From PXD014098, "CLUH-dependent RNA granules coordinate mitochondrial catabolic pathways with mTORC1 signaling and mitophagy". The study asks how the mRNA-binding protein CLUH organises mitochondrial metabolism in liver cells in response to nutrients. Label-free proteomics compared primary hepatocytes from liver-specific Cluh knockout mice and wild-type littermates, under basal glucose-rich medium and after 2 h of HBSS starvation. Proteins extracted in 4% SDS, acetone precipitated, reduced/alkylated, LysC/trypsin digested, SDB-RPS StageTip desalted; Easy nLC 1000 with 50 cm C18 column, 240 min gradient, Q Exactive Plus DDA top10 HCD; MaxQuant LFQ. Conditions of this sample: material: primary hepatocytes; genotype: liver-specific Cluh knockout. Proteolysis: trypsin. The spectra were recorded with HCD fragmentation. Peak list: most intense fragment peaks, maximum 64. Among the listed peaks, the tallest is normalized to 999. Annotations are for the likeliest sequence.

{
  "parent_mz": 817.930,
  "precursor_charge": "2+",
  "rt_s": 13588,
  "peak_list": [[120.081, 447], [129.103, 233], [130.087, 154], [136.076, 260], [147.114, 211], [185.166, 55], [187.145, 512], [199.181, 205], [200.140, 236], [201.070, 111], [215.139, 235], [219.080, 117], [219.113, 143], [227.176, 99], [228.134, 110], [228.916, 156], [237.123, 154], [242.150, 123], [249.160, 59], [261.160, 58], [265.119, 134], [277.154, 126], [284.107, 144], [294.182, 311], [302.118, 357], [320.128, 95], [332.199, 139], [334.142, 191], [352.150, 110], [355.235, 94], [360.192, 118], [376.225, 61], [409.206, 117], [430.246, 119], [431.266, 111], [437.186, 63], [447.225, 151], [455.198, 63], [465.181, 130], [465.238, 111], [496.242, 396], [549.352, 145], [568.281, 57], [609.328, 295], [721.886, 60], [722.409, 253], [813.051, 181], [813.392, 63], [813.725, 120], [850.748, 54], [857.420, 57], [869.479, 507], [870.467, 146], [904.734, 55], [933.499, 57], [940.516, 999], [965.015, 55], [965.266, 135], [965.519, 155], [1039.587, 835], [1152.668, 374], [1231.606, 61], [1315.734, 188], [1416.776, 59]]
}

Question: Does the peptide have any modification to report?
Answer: No modification to report.

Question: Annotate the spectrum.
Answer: 147.11 is y1 +K, 294.18 is y2 +F, 409.21 is y3 +D, 496.24 is y4 +S, 609.33 is y5 +I, 722.41 is y6 +I, 869.48 is y7 +F, 940.52 is y8 +A, 1039.59 is y9 +V, 1152.67 is y10 +L, 1315.73 is y11 +Y, 1416.78 is y12 +T, 219.08 is b2 +MS, 320.13 is b3 +T, 129.10 is y1-H2O, 130.09 is y1-NH3, 277.15 is y2-NH3, 201.07 is b2-H2O, 302.12 is b3-H2O, 465.18 is b4-H2O, 199.18 is internal-II-CO, 219.11 is internal-AF, 227.18 is internal-II, 237.12 is internal-TY-CO, 261.16 is internal-FI, 265.12 is internal-TY, 332.20 is internal-AFI, 334.14 is internal-STY-H2O, 352.15 is internal-STY, 376.23 is internal-YLV, 431.27 is internal-LVAF, 465.24 is internal-STYL, 120.08 is immonium F, 136.08 is immonium Y

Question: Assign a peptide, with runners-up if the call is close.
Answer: MSTYLVAFIISDFK, confident

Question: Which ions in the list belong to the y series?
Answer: y1, y2, y3, y4, y5, y6, y7, y8, y9, y10, y11 and y12.

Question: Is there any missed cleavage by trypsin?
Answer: None were missed.

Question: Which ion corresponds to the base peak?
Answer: Ion: y8. m/z: 940.516. Corresponds to the last 8 residues (AFIISDFK), charge 1+.

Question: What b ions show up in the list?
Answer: b2 and b3.